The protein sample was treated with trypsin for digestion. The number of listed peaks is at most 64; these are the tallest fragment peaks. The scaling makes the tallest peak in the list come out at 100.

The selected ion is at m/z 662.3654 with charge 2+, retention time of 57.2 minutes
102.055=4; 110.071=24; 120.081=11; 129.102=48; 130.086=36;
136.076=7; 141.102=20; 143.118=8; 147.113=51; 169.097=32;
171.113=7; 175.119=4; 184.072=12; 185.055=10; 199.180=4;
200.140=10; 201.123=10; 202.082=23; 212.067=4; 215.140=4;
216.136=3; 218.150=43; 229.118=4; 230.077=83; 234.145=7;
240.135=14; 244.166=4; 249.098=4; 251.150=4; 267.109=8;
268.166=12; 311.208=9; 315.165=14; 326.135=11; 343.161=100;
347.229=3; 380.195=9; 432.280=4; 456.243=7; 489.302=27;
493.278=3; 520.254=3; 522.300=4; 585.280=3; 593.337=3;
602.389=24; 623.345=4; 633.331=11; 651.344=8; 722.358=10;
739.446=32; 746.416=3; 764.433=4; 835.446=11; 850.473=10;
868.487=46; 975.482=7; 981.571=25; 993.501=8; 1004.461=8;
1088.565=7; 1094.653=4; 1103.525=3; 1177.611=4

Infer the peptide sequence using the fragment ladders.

The precursor's neutral mass is 1322.716 Da, given m/z 662.3654 and charge 2+.

y ladder, starting at 19.018 for water plus a proton, read from the C-terminus:
y1 147.113: +128.095 = K
y2 218.150: +71.037 = A
y4 432.280: +214.130 = possibly L/I + T (order not shown)
y5 489.302: +57.022 = G
y6 602.389: +113.087 = L/I
y7 739.446: +137.057 = H
y8 868.487: +129.041 = E
y9 981.571: +113.084 = L/I
y10 1094.653: +113.082 = L/I
From the final y ion to the full peptide (MH+): 229.07 = possibly D + N (order not shown)

Reading the b ions from the N-terminus, with a proton (1.007) as the start:
b2 230.077: +229.070 = possibly D + N (order not shown)
b3 343.161: +113.084 = L/I
b4 456.243: +113.082 = L/I
b5 585.280: +129.037 = E
b6 722.358: +137.078 = H
b? 993.501: +271.143 = possibly D + R (order not shown)
b? 1177.611: +184.110 = possibly A + L/I (order not shown)
The last b ion falls 128.10 short of MH+ minus water, which corresponds to K

Given the precursor mass, the b ion at 993.501 and the y ion at 432.280 break bonds that are 101.05 apart: T
Given the precursor mass, the b ion at 993.501 and the y ion at 218.150 break bonds that are 113.08 apart: L/I

The steps fix (229.070 Da)LLEHLGTLAK, where a mass stands for residues that they leave open. L is written for L/I.

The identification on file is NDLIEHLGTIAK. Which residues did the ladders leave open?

ND weighs 229.070, for the gap of 229.070.
Calculated mass 1322.719 Da; observed 1322.716 Da.

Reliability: almost certain
Explained peaks:
102.055	immonium E
110.071	immonium H
129.102	y1-H2O
130.086	y1-NH3
143.118	int. LG-CO
147.113	y1
171.113	int. LG
200.140	y2-H2O
201.123	y2-NH3
202.082	a2
212.067	b2-H2O
215.140	int. TI
218.150	y2
229.118	int. DL
230.077	b2
249.098	int. EH-H2O
251.150	int. HL
267.109	int. EH
315.165	a3
326.135	b3-NH3
343.161	b3
380.195	int. IEH
432.280	y4
456.243	b4
489.302	y5
493.278	int. LIEH
585.280	b5
602.389	y6
722.358	b6
739.446	y7
850.473	y8-H2O
868.487	y8
975.482	b9-H2O
981.571	y9
993.501	b9
1088.565	b10-H2O
1094.653	y10
1177.611	b11